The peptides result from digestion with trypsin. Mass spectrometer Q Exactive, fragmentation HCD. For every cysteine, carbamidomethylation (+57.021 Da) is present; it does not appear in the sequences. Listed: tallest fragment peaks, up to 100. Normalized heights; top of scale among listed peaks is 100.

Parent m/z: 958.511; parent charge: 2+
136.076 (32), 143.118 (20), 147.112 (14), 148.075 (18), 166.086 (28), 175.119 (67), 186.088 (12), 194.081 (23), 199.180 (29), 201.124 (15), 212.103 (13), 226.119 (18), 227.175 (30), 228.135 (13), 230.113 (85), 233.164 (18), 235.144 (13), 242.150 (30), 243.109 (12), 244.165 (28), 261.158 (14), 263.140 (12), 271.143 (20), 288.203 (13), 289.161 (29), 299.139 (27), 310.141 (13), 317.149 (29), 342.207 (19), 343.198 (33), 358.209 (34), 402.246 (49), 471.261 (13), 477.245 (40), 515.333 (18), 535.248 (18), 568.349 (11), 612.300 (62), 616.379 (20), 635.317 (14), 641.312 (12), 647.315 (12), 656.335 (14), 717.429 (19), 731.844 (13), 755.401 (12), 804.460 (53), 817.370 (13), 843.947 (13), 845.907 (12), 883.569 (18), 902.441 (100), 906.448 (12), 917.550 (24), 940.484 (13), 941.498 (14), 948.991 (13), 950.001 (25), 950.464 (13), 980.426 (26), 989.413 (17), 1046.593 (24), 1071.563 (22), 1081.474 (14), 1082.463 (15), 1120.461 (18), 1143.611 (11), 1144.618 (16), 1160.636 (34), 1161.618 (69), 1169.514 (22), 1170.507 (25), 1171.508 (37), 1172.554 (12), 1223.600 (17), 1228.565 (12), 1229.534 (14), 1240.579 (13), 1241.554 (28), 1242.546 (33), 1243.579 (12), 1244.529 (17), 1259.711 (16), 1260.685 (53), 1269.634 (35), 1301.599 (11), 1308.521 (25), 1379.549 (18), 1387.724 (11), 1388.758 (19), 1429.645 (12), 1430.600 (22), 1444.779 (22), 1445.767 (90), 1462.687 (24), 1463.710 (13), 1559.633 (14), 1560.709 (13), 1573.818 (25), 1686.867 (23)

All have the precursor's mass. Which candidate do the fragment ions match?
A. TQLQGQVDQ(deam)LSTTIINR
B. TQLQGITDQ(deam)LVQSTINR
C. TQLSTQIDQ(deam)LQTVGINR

Option A: TQLQGQVDQ(deam)LSTTIINR.

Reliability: firm
Assigned peaks:
175.12: y1
289.16: y2
402.25: y3
515.33: y4
616.38: y5
717.43: y6
804.46: y7
917.55: y8
1046.59: y9
1161.62: y10
1260.69: y11
1388.76: y12
1445.77: y13
1573.82: y14
843.95: y15++
230.11: b2
343.20: b3
471.26: b4
656.34: b6
755.40: b7
1143.61: y10-H2O
212.10: b2-H2O
950.00: parent-NH3++
1144.62: y10-H2O iso1